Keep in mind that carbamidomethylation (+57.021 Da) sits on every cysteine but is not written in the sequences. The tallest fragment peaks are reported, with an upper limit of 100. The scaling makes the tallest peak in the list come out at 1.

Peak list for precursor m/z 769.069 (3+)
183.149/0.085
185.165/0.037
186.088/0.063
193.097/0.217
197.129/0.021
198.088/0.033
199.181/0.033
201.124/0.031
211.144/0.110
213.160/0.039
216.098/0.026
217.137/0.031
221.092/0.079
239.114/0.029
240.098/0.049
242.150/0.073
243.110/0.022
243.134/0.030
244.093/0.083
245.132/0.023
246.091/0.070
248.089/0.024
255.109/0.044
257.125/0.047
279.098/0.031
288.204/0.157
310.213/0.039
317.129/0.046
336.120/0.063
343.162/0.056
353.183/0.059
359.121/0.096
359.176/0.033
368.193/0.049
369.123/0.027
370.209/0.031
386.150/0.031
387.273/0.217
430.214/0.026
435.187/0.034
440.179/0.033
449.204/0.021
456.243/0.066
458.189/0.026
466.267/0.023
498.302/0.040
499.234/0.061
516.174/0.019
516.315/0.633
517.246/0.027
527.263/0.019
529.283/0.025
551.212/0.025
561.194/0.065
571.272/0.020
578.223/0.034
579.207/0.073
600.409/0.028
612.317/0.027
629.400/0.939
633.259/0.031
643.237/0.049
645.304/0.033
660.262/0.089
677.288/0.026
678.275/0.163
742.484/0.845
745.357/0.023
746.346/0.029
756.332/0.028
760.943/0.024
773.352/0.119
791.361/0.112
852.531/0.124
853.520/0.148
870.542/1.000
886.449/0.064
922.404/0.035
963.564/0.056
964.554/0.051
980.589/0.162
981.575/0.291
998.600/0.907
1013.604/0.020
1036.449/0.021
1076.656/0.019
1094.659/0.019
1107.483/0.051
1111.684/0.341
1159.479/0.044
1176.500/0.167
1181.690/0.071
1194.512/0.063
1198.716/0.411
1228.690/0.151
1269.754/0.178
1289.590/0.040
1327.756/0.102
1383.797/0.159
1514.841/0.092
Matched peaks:
  288.204 y2
  387.273 y3
  516.315 y4
  629.400 y5
  742.484 y6
  870.542 y7
  998.600 y8
  1111.684 y9
  1198.716 y10
  1269.754 y11
  1383.797 y12
  1514.841 y13
  221.092 b2
  336.120 b3
  579.207 b5
  678.275 b6
  791.361 b7
  922.404 b8
  1036.449 b9
  1107.483 b10
  1194.512 b11
  498.302 y4-H2O
  852.531 y7-H2O
  853.520 y7-NH3
  980.589 y8-H2O
  981.575 y8-NH3
  1094.659 y9-NH3
  1181.690 y10-NH3
  561.194 b5-H2O
  660.262 b6-H2O
  773.352 b7-H2O
  1176.500 b11-H2O
  1289.590 b12-H2O
  193.097 a2
  551.212 a5
  185.165 VI-CO internal
  186.088 NA internal
  201.124 SL internal
  213.160 VI internal
  216.098 N(+0.98)Q-CO internal
  217.137 IM-CO internal
  242.150 LQ internal
  243.134 IE internal
  244.093 N(+0.98)Q internal
  245.132 IM internal
  246.091 MN internal
  257.125 QQ internal
  279.098 YD internal
  317.129 MNA internal
  343.162 N(+0.98)QV internal
  359.121 DN(+0.98)Q internal
  359.176 IMN internal
  370.209 LQQ internal
  430.214 IMNA internal
  458.189 DN(+0.98)QV internal
Sequence: GYDN(+0.98)QVIMNASLQQLIEVLR
Conf.: 75%
Alternatives: GYDNQ(+0.98)VIMNASLQQLIEVLR [20%]
Precursor neutral mass: 2304.185 Da

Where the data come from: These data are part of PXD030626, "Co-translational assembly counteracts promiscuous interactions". The origin of the sample is Saccharomyces cerevisiae. Conditions of this sample: material: affinity pull-down eluate. Digestion of the proteins employed trypsin. The mass spectrometer was Orbitrap Fusion Lumos. The peak lists were processed by MaxQuant, which moves fragments of known charge to their 1+ m/z.